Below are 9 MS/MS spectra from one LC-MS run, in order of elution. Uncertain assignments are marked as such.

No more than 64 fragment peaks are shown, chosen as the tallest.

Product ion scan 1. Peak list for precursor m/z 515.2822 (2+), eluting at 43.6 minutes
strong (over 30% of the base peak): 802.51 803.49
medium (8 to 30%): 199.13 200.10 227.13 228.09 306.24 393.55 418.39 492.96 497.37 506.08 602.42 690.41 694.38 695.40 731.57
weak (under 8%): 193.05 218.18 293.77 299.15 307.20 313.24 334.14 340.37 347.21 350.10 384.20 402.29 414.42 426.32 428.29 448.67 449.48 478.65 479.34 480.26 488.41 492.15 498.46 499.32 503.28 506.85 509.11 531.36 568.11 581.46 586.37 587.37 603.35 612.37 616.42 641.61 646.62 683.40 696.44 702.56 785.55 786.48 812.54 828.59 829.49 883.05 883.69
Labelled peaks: {"y2 +AK": 218.18, "y3 +E": 347.21, "y4 +A": 418.39, "y5 +L": 531.36, "y6 +A": 602.42, "y7 +E": 731.57, "y8 +A": 802.51, "b2 +(+57.02)-AV": 228.09, "b3 +A": 299.15, "b4 +E": 428.29, "b5 +A": 499.32, "b6 +L": 612.37, "b7 +A": 683.40, "b8 +E": 812.54, "y8-NH3": 785.55, "a2 or y2-H2O": 200.10}
Hits:
1. (+57.02)-AVAEALAEAK, probability 70%

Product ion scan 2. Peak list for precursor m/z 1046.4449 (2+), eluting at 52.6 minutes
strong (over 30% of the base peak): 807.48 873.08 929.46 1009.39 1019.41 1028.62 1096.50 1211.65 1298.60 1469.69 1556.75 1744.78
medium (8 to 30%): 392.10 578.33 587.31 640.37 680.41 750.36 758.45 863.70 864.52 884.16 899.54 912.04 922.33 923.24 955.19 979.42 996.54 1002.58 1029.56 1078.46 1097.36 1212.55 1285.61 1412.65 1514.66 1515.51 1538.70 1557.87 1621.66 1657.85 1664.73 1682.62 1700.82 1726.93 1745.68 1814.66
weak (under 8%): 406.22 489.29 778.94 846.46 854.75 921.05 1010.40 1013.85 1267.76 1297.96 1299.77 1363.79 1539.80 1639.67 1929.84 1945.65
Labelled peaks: {"y5": 578.33, "y7 +GD": 750.36, "y8 +G": 807.48, "y9 +N(+0.98)": 922.33, "y10 +S": 1009.39, "y11 +S": 1096.50, "y12 +D": 1211.65, "y13 +S": 1298.60, "y14 +N": 1412.65, "y15 +G": 1469.69, "y16 +S": 1556.75, "y16²⁺": 778.94, "y17 +T": 1657.85, "y18 +S": 1744.78, "y18²⁺": 873.08, "y19²⁺ +I": 929.46, "b7": 680.41, "b10 +NSD": 996.54, "b13 +SSN(+0.98)": 1285.61, "b16 +GGD": 1514.66, "b18 +SV": 1700.82, "y11-H2O": 1078.46, "y16-H2O": 1538.70, "y17-H2O": 1639.67, "b10-NH3": 979.42, "b13-H2O": 1267.76, "y9 M+1": 923.24, "y10 M+1": 1010.40, "y11 M+1": 1097.36, "y12 M+1": 1212.55, "y13 M+1": 1299.77, "b16 M+1": 1515.51, "y16-H2O M+1": 1539.80, "y16 M+1": 1557.87, "y18 M+1": 1745.68}
Hits:
1. YAISTSGNSDSSN(+0.98)GGDSVNMK, probability 99%
Theoretical neutral mass: 2090.8699 Da | Mass error: +2.6 ppm | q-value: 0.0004

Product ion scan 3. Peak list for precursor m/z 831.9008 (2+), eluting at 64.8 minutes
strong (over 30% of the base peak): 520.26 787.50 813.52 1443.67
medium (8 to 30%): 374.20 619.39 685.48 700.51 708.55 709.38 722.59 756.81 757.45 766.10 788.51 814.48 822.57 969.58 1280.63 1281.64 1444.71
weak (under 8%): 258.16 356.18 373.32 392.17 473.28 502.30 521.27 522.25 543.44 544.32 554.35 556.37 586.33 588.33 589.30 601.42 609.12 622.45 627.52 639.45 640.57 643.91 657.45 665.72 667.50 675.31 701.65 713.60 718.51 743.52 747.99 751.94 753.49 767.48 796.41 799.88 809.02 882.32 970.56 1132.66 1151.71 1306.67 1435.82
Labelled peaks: {"y5": 639.45, "y6 +N": 753.49, "y8 +SE": 969.58, "y9 +Y": 1132.66, "y11 +SS": 1306.67, "y12 +E": 1435.82, "y12²⁺": 718.51, "b3 +IIE": 356.18, "b10": 1151.71, "b11 +E": 1280.63, "b12 +Y": 1443.67, "b12²⁺": 722.59, "y5-NH3": 622.45, "y12-H2O²⁺": 709.38, "b6-H2O": 675.31, "a5": 502.30, "b13²⁺ or y13-H2O²⁺": 766.10, "precursor-H2O²⁺": 822.57, "y8 M+1": 970.56, "b11 M+1": 1281.64, "b12 M+1": 1444.71}
Hits:
1. IIESSYSENKEYSI with an M+1 precursor, probability 99%
Theoretical neutral mass: 1660.7832 Da | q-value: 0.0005

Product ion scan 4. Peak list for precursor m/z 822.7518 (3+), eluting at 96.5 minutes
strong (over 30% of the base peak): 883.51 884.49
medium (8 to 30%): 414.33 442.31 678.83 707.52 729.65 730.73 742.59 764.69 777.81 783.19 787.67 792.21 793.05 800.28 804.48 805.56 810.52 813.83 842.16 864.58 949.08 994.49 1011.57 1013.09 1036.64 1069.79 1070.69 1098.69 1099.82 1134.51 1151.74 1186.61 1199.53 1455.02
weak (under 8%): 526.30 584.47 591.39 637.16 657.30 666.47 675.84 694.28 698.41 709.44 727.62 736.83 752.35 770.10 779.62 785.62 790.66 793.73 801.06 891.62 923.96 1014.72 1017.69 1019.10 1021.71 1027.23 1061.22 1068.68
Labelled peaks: {"y4": 526.30, "y5 +M": 657.30, "y7 +PE": 883.51, "y7²⁺": 442.31, "y8 +Q": 1011.57, "y9 +S": 1098.69, "y10 +T": 1199.53, "y18²⁺": 1021.71, "y20²⁺ +KP": 1134.51, "b7": 666.47, "b9 +VV": 864.58, "b14": 1455.02, "b15²⁺ +Q": 792.21, "y8-NH3": 994.49, "y14-H2O²⁺": 842.16, "y15-H2O²⁺": 891.62, "y19-H2O²⁺": 1061.22, "b15-H2O²⁺": 783.19, "y7 M+1": 884.49, "y9 M+1": 1099.82}
Hits:
1. VVKPGGQVVC(+57.02)LETSQPEMFGFR with an M+1 precursor, probability 99%
Theoretical neutral mass: 2464.2243 Da | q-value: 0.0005

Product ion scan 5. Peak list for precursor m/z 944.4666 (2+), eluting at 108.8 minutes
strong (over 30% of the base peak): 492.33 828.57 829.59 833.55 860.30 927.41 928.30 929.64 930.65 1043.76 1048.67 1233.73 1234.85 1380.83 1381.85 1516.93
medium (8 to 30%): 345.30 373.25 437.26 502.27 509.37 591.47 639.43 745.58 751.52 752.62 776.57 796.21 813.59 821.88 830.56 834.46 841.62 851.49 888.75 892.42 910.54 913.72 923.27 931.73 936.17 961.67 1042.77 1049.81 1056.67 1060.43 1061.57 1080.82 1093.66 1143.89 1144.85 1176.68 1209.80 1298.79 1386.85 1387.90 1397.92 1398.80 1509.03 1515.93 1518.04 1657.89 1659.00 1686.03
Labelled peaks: {"y8": 828.57, "y9 +T": 929.64, "y10 +L": 1042.77, "y11 +T": 1143.89, "y14 +GGE": 1386.85, "y15 +E": 1515.93, "b2 +(+57.02)-WE": 373.25, "b3 +E": 502.27, "b6 +GGE": 745.58, "b9 +TLT": 1060.43, "a2": 345.30, "b9 M+1": 1061.57}
Hits:
1. (+57.02)-WEEGGETLTPSLDLVGK, probability 35%

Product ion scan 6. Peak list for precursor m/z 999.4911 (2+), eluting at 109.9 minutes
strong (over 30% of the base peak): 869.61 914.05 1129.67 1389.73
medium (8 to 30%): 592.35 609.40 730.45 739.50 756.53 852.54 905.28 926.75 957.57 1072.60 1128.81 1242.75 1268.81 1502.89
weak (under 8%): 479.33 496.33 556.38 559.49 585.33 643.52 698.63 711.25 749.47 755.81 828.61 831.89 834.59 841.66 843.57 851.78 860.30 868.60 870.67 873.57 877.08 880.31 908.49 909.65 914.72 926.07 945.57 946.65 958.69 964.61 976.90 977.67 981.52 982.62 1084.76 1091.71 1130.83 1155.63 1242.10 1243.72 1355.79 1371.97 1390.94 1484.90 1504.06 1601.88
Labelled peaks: {"y4": 556.38, "y5 +S": 643.52, "y6 +S": 730.45, "y7 +I": 843.57, "y8 +N": 957.57, "y9 +N(+0.98)": 1072.60, "y10 +G": 1129.67, "y11 +I": 1242.75, "y12 +F": 1389.73, "y13 +I": 1502.89, "y14 +V": 1601.88, "y16²⁺ +PQ": 914.05, "b5": 496.33, "b6 +I": 609.40, "b7 +F": 756.53, "b8 +I": 869.61, "b9 +G": 926.75, "b11 +N(+0.98)N": 1155.63, "b12 +I": 1268.81, "b13 +S": 1355.79, "y13-H2O": 1484.90, "y16-H2O²⁺": 905.28, "b5-NH3": 479.33, "b6-NH3": 592.35, "b7-NH3": 739.50, "b8-NH3": 852.54, "b9-NH3": 909.65, "a8": 841.66, "b8 M+1": 870.67, "y8 M+1": 958.69, "y10 M+1": 1130.83, "y11 M+1": 1243.72, "y13 M+1": 1504.06}
Hits:
1. GNPQVIFIGN(+0.98)NISSSYMR, probability 65%
2. GNPQVIFIGNN(+0.98)ISSSYMR, probability 30%
The doubt is over which residue is modified.

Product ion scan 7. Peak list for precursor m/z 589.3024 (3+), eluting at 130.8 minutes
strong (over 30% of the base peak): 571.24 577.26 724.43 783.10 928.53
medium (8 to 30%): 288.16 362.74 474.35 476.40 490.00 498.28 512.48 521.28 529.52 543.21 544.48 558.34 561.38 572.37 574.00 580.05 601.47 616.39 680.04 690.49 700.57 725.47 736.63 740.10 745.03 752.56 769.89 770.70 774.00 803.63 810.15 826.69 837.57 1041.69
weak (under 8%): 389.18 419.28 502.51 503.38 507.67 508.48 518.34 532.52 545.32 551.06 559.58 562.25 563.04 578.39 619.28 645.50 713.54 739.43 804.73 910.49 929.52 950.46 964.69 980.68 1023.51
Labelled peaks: {"y3 +LEK": 389.18, "y4 +S": 476.40, "y6 +FT": 724.43, "y7 +I": 837.57, "y7²⁺": 419.28, "y13²⁺": 739.43, "y14²⁺ +S": 783.10, "b3 +SLS": 288.16, "b5 +PL": 498.28, "b9": 928.53, "b10 +I": 1041.69, "b10²⁺": 521.28, "b12²⁺ +FT": 645.50, "b15²⁺ +SLE": 810.15, "y9-H2O²⁺": 503.38, "y14-H2O²⁺": 774.00, "b9-H2O": 910.49, "b13-H2O²⁺": 680.04, "b14-H2O²⁺": 736.63, "y9²⁺ or b10-H2O²⁺": 512.48, "y5 or y10²⁺": 577.26, "y6 M+1": 725.47, "b9 M+1": 929.52}
Hits:
1. SLSPLDEDAIFTSLEK with an M+1 precursor, probability 99%
Theoretical neutral mass: 1763.8829 Da | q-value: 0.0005

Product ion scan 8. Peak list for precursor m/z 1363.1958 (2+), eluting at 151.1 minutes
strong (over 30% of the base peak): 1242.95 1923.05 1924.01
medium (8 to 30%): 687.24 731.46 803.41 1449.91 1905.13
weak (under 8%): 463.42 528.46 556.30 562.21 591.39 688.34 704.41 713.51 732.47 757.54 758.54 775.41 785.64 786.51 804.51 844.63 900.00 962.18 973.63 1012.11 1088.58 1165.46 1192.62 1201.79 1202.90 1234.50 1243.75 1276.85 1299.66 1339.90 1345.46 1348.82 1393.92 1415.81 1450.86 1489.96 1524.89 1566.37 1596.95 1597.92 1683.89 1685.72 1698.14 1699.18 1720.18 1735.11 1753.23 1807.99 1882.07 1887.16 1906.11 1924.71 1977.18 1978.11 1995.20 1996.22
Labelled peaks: {"y7": 731.46, "y8 +L": 844.63, "y9 +E": 973.63, "y10 +D": 1088.58, "y11 +L": 1201.79, "y12 +F": 1348.82, "y13 +T": 1449.91, "y14 +F": 1596.95, "y17 +PQT": 1923.05, "y17²⁺": 962.18, "y22²⁺": 1242.95, "b6": 704.41, "b7 +V": 803.41, "b11": 1276.85, "b13 +TF": 1524.89, "b16 +LDE": 1882.07, "b17 +L": 1995.20, "y7-H2O": 713.51, "y16-H2O": 1807.99, "y17-H2O": 1905.13, "b5-NH3": 556.30, "b6-NH3": 687.24, "b7-H2O": 785.64, "b15-H2O": 1735.11, "b17-H2O": 1977.18, "b6-NH3 M+1": 688.34, "y7 M+1": 732.47, "b7 M+1": 804.51, "y11 M+1": 1202.90, "y13 M+1": 1450.86, "y14 M+1": 1597.92, "y17 M+1": 1924.01, "b17 M+1": 1996.22}
Hits:
1. QLPAYMVPQTFTFLDELPLTTN(+0.98)GK, probability 45%
2. QLPAYMVPQTFTFLDEIPLTTN(+0.98)GK, probability 45%
I/L variants: identical fragment masses.

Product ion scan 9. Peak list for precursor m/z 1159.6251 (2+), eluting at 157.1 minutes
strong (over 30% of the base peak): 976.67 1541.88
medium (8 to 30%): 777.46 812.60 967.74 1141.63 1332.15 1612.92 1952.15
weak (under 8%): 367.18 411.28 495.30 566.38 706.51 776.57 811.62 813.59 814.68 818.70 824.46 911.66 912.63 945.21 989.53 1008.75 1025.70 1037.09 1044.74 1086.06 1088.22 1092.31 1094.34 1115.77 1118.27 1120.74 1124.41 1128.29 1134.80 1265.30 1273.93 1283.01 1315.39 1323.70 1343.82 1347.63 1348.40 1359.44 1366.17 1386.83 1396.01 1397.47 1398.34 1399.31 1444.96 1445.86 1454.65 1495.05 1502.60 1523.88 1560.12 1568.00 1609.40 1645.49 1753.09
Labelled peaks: {"y6": 566.38, "y11": 1134.80, "y13 +YF": 1444.96, "y14 +P": 1541.88, "y15 +A": 1612.92, "y18 +PEL": 1952.15, "y18²⁺": 976.67, "b4": 367.18, "b7 +PEL": 706.51, "b8 +A": 777.46, "b16": 1753.09, "y18-H2O²⁺": 967.74, "y13 M+1": 1445.86}
Hits:
1. (+26.02)-LAGVPELAPYFNEIVISGAFGK, probability 40%

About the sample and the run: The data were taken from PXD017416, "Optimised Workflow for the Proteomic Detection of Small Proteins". The sample comes from Bacillus subtilis subsp. subtilis str. 168. The sample: strain: 168 trp+; material: cells; extract: trypsin digest; method: LTQ Orbitrap Elite, CID. The sample was digested using trypsin. The technique used to fragment the peptides was CID. Fragment m/z values are accurate only to about 0.5.